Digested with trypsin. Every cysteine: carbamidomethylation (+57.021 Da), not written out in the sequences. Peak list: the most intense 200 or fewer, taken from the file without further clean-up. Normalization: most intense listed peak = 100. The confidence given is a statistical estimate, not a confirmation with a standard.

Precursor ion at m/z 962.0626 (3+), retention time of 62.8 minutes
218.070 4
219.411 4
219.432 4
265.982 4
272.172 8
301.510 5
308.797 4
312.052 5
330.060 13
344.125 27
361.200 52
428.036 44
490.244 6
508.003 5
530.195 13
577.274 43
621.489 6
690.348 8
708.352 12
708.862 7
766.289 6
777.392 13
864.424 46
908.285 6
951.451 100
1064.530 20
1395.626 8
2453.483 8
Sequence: LADNNDDDSPMDADSDELSSSISEWR, probability 90%
Modifications: none | Calculated monoisotopic mass: 2883.1625 Da | Bond coverage: 9 of 25 | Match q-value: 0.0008 | Precursor neutral mass: 2883.166 Da
Annotated peaks:
y8+: 951.451
y2+: 361.200
y7+: 864.424
y4+: 577.274
internal PMD: 344.125
y9+: 1064.530
internal PMDAD: 530.195
y6+: 777.392
y12+: 1395.626
y5+: 690.348
y3+: 490.244